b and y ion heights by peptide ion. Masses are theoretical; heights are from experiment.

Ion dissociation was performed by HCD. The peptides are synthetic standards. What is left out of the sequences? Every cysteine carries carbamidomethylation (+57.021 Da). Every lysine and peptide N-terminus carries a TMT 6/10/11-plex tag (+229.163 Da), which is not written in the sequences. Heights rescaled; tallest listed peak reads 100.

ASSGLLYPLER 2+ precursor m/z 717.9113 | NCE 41
175.119	77	y1
301.207	25	b1
304.162	6	y2
388.239	13	b2
417.246	2	y3
475.271	10	b3
514.298	32	y4
532.293	47	b4
645.377	100	b5
677.362	12	y5
758.461	77	b6
790.446	8	y6
903.530	4	y7
921.524	24	b7
960.551	8	y8
1047.583	9	y9
1134.615	16	y10

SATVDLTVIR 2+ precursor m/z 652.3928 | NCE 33
175.119	58	y1
288.203	6	y2
317.202	18	b1
387.271	4	y3
388.239	13	b2
488.319	4	y4
489.287	12	b3
588.355	10	b4
601.403	100	y5
703.382	84	b5
716.430	5	y6
815.499	4	y7
816.466	11	b6
916.546	8	y8
917.514	17	b7
987.583	9	y9
1016.583	10	b8
1129.667	8	b9

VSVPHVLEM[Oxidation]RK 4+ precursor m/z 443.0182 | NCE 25
329.239	3	b1
340.210	35	y3++
375.229	67	b5++
376.276	4	y1
386.560	7	y7+++
404.731	4	y4++
416.271	29	b2
418.911	53	y8+++
424.763	23	b6++
461.273	50	y5++
465.266	1	b10+++
481.305	8	b7++
510.807	86	y6++
515.339	100	b3
545.827	31	b8++
579.337	39	y7++
612.392	8	b4
619.344	1	b9++
627.863	19	y8++
720.913	2	y10++
749.451	4	b5

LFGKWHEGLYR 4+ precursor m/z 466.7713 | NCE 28
175.119	15	y1
338.182	12	y2
343.254	5	b1
387.698	31	y6++
409.918	56	b6+++
451.266	9	y3
452.805	93	b4++
452.932	87	b7+++
471.940	25	b8+++
480.738	5	y7++
490.323	11	b2
507.944	4	y10+++
508.288	100	y4
509.634	9	b9+++
545.844	100	b5++
547.344	3	b3
563.989	7	b10+++
614.374	23	b6++
637.330	76	y5
761.412	2	y10++
774.389	10	y6

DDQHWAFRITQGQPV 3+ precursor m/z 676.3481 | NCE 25
215.139	63	y2
363.174	3	b4++
456.214	3	b5++
460.224	5	b2
491.733	3	b6++
588.283	1	b3
643.317	2	b8++
725.342	3	b4
750.383	2	b10++
784.410	1	y13++
814.413	5	b11++
842.923	6	b12++
906.953	100	b13++
1116.616	2	y10